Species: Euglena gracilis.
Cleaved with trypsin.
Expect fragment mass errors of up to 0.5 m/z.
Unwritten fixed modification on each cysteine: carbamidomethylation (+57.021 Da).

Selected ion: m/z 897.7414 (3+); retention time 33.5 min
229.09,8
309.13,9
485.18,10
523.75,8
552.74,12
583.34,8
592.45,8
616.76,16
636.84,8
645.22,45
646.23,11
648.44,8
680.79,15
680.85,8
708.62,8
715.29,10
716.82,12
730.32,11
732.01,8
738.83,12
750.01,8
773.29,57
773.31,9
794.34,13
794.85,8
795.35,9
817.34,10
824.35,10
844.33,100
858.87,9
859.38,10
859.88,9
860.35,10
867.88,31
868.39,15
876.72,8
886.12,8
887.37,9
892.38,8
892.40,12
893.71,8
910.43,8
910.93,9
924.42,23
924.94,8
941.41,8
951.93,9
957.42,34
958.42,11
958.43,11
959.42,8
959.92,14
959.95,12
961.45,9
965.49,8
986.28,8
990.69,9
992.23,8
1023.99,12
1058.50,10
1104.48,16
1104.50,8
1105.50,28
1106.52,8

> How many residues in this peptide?
23 amino acid residues.

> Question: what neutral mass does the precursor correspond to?
A neutral mass of 2690.202 Da follows from (m/z − 1.00728) × 3.

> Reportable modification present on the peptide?
Yes, the following: a diglycine remnant of ubiquitin on K6 and oxidation on M22.

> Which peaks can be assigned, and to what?
- y3 +YM[Oxidation]R, 485.18
- y4 +C, 645.22
- y6 +AQ, 844.33
- y7 +I, 957.42
- y8 +F, 1104.48
- y8^2, 552.74
- y9^2 +Q, 616.76
- y11^2 +GA, 680.79
- y14^2 +DGT, 817.34
- b9, 1058.50
- b14^2, 730.32
- b15^2 +Q, 794.34
- b16^2 +F, 867.88
- b17^2 +I, 924.42
- b19^2 +AQ, 1023.99
- b8-H2O, 941.41
- y5 or b6, 773.29
- y17^2 or b18^2, 959.92
- y4 isotope, 646.23
- y7 isotope, 958.42

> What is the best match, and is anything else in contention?
1. EDANTK[GG]SVVDGTGAQFIAQCYM[Oxidation]R (confidence 0.99)

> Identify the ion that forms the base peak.
The signal at m/z 844.33 is annotated y6: the last 6 residues (AQCYMR), charge 1+.